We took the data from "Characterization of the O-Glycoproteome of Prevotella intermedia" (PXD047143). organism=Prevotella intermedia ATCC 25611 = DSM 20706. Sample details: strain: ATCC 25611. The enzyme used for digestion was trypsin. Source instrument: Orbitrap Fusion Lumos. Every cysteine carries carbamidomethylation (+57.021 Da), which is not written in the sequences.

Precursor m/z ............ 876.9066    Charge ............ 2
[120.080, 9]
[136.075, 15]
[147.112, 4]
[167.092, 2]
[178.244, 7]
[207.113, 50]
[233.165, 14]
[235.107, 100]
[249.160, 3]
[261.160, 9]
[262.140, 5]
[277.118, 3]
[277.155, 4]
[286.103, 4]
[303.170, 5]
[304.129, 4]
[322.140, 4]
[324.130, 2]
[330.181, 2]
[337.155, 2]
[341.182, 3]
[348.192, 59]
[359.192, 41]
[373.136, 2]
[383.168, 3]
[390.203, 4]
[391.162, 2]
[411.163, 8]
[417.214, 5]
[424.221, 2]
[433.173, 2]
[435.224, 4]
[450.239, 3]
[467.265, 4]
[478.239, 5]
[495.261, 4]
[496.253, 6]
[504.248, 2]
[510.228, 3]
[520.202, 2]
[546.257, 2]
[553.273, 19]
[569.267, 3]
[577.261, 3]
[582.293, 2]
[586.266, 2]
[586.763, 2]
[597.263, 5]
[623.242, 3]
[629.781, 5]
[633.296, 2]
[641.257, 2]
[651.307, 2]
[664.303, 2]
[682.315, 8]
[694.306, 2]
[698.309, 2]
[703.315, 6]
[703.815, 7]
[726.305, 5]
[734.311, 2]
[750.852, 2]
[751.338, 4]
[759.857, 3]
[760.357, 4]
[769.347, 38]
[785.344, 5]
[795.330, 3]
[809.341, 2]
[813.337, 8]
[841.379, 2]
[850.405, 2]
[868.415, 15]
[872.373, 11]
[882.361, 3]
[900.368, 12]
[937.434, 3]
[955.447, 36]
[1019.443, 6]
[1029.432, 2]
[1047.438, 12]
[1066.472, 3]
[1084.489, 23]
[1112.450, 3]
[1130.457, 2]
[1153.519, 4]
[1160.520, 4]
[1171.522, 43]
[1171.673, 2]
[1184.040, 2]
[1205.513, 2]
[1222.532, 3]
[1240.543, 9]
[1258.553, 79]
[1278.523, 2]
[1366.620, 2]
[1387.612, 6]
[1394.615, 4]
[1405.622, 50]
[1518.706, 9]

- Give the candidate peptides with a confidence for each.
  AYLFSSESVSEGHPDK, confident, 99%

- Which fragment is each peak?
  immonium F: 120.080
immonium Y: 136.075
y1: 147.112
a2: 207.113
int(LF-CO): 233.165
b2: 235.107
int(YL-CO): 249.160
int(LF): 261.160
y2: 262.140
int(YL): 277.155
int(FSS-H2O): 304.129
int(FSS): 322.140
int(EGH): 324.130
b3-H2O: 330.181
y3-H2O: 341.182
b3: 348.192
y3: 359.192
int(SEGH): 411.163
int(YLF): 424.221
int(LFSS): 435.224
a4: 467.265
y4-H2O: 478.239
b4: 495.261
y4: 496.253
y5: 553.273
y11-H2O^2+: 577.261
b5: 582.293
y11^2+: 586.266
y11^2+ isotope: 586.763
y12^2+: 629.781
b6-H2O: 651.307
y6-H2O: 664.303
y6: 682.315
y13-H2O^2+: 694.306
y13^2+: 703.315
y13^2+ isotope: 703.815
y14-H2O^2+: 750.852
y7-H2O: 751.338
y14^2+: 759.857
y14^2+ isotope: 760.357
y7: 769.347
y8-H2O: 850.405
y8: 868.415
y9-H2O: 937.434
y9: 955.447
y10-H2O: 1066.472
y10: 1084.489
y11-H2O: 1153.519
y11: 1171.522
y12-H2O: 1240.543
y12: 1258.553
a13: 1366.620
y13-H2O: 1387.612
b13: 1394.615
y13: 1405.622
y14: 1518.706

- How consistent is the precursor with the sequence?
  The error is -0.9 ppm, given a calculated m/z of 876.9074.

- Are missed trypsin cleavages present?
  No, none.